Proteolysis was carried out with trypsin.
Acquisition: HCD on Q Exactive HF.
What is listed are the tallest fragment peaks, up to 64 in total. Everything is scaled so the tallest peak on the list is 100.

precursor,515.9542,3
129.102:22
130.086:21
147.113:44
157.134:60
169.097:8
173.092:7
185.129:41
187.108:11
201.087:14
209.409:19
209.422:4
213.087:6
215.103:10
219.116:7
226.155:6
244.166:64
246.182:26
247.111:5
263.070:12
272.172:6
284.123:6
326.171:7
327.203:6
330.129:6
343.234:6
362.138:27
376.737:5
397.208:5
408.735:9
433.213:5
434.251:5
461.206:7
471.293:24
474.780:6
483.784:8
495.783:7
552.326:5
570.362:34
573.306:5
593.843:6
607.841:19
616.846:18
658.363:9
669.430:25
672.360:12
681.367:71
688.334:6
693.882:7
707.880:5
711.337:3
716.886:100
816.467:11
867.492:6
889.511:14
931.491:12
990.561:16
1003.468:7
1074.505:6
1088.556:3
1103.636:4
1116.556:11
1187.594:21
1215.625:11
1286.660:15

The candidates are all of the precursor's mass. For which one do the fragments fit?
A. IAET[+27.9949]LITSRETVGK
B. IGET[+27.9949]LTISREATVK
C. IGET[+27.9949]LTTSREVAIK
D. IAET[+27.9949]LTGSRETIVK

D
How many b and y ions match? 9 for A, 3 for B, 5 for C and 12 for D.

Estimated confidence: good, 90%
Matched peaks:
- y1-H2O, 129.102
- y1-NH3, 130.086
- y1, 147.113
- a2, 157.134
- internal AE-CO, 173.092
- b2, 185.129
- internal AE, 201.087
- y2, 246.182
- internal AET[+27.9949], 330.129
- y9 2+, 495.783
- y10 2+, 552.326
- y11-H2O 2+, 607.841
- y11 2+, 616.846
- y12-H2O 2+, 672.360
- y12 2+, 681.367
- y13-H2O 2+, 707.880
- y13 2+, 716.886
- y8, 889.511
- y9, 990.561
- y10, 1103.636
- b11, 1187.594